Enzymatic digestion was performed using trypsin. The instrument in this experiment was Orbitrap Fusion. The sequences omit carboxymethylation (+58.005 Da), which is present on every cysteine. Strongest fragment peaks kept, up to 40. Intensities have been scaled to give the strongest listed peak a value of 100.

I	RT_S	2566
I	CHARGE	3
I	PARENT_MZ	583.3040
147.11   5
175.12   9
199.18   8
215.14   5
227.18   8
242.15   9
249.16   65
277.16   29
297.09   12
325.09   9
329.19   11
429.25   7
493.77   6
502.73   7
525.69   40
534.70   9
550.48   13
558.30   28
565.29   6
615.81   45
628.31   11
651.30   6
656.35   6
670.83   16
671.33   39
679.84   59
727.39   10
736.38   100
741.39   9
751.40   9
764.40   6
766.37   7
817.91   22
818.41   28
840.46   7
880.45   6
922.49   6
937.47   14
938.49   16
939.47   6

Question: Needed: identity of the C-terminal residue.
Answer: Arginine, written R.

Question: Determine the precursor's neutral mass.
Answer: Mass (neutral) 1746.890 Da, computed as (m/z − 1.00728) × 3.

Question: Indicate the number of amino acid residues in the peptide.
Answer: It contains 15 residues.

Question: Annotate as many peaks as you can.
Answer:
175.12  y(1) +R
329.19  y(3) +PG
429.25  y(8)²⁺
493.77  y(9)²⁺ +E
558.30  y(10)²⁺ +E
615.81  y(11)²⁺ +D
679.84  y(12)²⁺ +Q
736.38  y(13)²⁺ +I
817.91  y(14)²⁺ +Y
277.16  b(2) +LY
656.35  y(6)-NH3
727.39  y(7)-NH3
670.83  y(12)-H2O²⁺
671.33  y(12)-NH3²⁺
249.16  a(2)
242.15  int(IQ)
818.41  y(14)²⁺ M+1

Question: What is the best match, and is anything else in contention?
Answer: {"LYIQDEELASTRPGR": "very high, 99%"}

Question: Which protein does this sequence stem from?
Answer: Family with sequence similarity 180 member B (A0A4X1VQC6), residues 84 to 98 (not unique: other genes encoding it, 2).

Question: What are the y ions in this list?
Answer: y1, y3, y8, y9, y10, y11, y12, y13 and y14.